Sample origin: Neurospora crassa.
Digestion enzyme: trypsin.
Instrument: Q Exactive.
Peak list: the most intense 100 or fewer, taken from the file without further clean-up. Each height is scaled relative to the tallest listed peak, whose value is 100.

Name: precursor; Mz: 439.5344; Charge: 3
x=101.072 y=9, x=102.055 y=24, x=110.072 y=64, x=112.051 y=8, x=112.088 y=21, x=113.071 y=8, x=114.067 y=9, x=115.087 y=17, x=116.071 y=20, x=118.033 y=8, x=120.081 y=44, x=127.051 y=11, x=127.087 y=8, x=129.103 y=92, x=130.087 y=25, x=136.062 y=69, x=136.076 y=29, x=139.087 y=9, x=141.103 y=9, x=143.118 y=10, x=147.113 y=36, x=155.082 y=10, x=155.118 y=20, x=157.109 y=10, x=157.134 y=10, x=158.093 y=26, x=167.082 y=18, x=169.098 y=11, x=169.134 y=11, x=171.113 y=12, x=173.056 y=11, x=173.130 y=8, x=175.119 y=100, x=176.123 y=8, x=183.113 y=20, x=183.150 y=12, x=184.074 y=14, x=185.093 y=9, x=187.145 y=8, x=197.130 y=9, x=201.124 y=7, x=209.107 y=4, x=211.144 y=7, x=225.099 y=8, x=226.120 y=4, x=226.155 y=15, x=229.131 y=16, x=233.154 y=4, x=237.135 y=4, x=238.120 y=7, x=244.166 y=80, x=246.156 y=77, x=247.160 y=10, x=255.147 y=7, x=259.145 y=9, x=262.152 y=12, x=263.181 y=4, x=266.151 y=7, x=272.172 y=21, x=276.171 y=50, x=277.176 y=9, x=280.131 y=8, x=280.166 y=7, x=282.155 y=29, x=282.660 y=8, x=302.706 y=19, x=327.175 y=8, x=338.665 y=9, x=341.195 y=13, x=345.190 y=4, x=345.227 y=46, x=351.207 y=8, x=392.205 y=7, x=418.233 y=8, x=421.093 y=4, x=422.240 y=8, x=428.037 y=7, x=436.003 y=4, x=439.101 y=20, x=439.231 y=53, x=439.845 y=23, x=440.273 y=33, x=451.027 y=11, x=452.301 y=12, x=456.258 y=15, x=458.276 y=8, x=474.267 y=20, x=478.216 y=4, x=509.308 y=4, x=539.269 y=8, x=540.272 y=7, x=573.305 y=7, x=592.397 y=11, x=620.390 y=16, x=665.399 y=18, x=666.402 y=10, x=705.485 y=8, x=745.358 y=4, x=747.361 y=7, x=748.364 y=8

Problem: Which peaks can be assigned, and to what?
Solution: 175.119 (y1 +R), 246.156 (y2 +A), 345.227 (y3 +V), 474.267 (y4 +E), 276.171 (b2 +KF), 157.109 (y1-H2O), 158.093 (y1-NH3), 229.131 (y2-NH3), 456.258 (y4-H2O), 259.145 (b2-NH3), 345.190 (b3-H3PO4), 458.276 (b4-H3PO4), 573.305 (b5-H3PO4), 745.358 (b7-H3PO4), 102.055 (E immonium), 112.088 (R-NH3 immonium), 120.081 (F immonium), 176.123 (y1 iso1), 247.160 (y2 iso1), 277.176 (b2 iso1)

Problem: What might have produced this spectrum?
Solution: KFS[Phospho]LDGDEVAR (confidence 99%)

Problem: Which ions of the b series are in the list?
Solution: b2.